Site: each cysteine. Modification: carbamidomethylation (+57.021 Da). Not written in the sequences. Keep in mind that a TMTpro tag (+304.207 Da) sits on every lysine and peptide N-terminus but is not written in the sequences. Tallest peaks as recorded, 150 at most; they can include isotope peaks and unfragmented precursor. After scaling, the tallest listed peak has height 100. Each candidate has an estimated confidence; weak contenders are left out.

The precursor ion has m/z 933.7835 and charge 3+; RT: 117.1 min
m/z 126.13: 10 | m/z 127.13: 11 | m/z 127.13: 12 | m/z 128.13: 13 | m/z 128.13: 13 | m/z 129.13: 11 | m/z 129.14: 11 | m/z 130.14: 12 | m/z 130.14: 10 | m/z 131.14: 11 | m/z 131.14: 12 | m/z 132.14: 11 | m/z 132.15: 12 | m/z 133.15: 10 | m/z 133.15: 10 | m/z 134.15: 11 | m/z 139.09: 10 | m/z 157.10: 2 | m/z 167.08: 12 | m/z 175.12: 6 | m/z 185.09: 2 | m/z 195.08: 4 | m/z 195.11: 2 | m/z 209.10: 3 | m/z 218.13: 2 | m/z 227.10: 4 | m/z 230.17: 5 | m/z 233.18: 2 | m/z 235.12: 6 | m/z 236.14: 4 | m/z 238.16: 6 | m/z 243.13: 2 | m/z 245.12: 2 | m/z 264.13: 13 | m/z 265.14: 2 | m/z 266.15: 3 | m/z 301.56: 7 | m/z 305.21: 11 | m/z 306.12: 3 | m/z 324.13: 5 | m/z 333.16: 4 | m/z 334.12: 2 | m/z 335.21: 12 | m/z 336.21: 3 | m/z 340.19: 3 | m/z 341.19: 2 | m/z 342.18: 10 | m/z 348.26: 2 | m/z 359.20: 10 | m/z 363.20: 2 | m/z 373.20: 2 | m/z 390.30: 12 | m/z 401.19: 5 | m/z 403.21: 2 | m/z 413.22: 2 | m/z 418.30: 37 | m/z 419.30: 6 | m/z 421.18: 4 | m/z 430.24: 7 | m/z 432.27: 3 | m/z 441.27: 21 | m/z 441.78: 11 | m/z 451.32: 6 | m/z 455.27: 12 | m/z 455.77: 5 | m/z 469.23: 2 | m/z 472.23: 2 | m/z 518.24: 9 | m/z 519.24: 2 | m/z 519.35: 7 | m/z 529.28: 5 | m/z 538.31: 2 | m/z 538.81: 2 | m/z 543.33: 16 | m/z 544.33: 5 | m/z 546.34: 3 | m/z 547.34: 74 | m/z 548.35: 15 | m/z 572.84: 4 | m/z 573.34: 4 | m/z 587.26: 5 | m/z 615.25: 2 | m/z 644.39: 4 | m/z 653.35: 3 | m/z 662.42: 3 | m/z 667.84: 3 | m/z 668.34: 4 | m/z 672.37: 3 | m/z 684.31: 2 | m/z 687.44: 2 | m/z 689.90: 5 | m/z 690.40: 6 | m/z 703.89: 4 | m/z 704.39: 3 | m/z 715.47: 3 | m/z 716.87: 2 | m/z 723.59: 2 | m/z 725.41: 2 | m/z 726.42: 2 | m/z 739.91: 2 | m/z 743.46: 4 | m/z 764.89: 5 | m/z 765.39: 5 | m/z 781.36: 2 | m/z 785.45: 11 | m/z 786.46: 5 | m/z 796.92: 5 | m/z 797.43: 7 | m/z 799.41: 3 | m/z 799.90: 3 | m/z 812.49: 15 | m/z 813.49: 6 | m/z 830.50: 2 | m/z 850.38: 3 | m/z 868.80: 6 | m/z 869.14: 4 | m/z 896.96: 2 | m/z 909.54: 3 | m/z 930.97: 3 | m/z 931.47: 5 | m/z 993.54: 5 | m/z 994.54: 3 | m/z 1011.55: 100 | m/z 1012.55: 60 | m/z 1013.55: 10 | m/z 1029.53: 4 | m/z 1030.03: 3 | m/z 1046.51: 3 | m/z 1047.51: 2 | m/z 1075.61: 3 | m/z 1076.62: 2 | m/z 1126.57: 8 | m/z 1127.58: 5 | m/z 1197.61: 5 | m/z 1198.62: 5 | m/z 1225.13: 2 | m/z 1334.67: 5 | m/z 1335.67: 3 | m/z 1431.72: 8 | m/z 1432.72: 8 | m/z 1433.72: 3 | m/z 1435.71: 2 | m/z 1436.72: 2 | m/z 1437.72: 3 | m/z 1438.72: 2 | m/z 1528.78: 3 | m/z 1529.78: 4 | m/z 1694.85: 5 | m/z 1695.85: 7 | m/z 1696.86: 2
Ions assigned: 175.12 -> y1 | 359.20 -> y3 | 430.24 -> y4 | 543.33 -> y5 | 672.37 -> y6 | 785.45 -> y7 | 1011.55 -> y9 | 1126.57 -> y10 | 1197.61 -> y11 | 1334.67 -> y12 | 667.84 -> y12(2+) | 1431.72 -> y13 | 1528.78 -> y14 | 764.89 -> y14(2+) | 418.30 -> b1 | 547.34 -> b2 | 644.39 -> b3 | 743.46 -> b4 | 245.12 -> y2-17 | 341.19 -> y3-18 | 342.18 -> y3-17 | 413.22 -> y4-17 | 993.54 -> y9-18 | 799.41 -> y15-98(2+) | 1694.85 -> y16-98 | 812.49 -> b5-98 | 909.54 -> b6-98 | 390.30 -> a1 | 519.35 -> a2 | 715.47 -> a4 | 157.10 -> internal PS-28 | 167.08 -> internal PS-18 | 185.09 -> internal PS | 195.11 -> internal PP | 209.10 -> internal HA | 227.10 -> internal EP | 235.12 -> internal PH | 243.13 -> internal EL | 324.13 -> internal HAD | 340.19 -> internal PEL | 403.21 -> internal PPHA | 421.18 -> internal PHAD | 469.23 -> internal PELE | 518.24 -> internal PPHAD | 653.35 -> internal PELELA | 305.21 -> tag ion | 126.13 -> reporter ion | 127.13 -> reporter ion | 127.13 -> reporter ion | 128.13 -> reporter ion | 128.13 -> reporter ion | 129.13 -> reporter ion | 129.14 -> reporter ion | 130.14 -> reporter ion | 130.14 -> reporter ion | 131.14 -> reporter ion | 131.14 -> reporter ion | 132.14 -> reporter ion | 132.15 -> reporter ion | 133.15 -> reporter ion | 133.15 -> reporter ion | 134.15 -> reporter ion | 419.30 -> b1 isotope | 519.24 -> internal PPHAD isotope | 544.33 -> y5 isotope | 548.35 -> b2 isotope | 668.34 -> y12(2+) isotope | 765.39 -> y14(2+) isotope | 786.46 -> y7 isotope | 799.90 -> y15-98(2+) isotope | 813.49 -> b5-98 isotope | 994.54 -> y9-18 isotope | 1012.55 -> y9 isotope | 1013.55 -> y9 2nd isotope | 1127.58 -> y10 isotope | 1198.62 -> y11 isotope | 1335.67 -> y12 isotope | 1432.72 -> y13 isotope | 1433.72 -> y13 2nd isotope | 1529.78 -> y14 isotope | 1695.85 -> y16-98 isotope | 1696.86 -> y16-98 2nd isotope
Proposed peptide: LEPVS[Phospho]PPS[Phospho]PPHADPELELAPSR (0.99)
Mods: phosphorylation on S5 and phosphorylation on S8
Backbone bonds with an ion: 16 of 21
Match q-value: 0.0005
Source protein: Nuclear receptor corepressor 2 (Ncor2, Q9WU42)
Taxon: Mus musculus
Observed mass: 2798.329 Da
Order not shown by the fragments: S5-S8, P14-E15, P20-S21

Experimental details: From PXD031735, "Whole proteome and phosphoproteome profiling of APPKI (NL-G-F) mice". Species of origin: Mus musculus. Sample conditions: material: brain. Protein cleavage by trypsin. The fragmentation method was HCD, and the measurements were made on Q Exactive HF.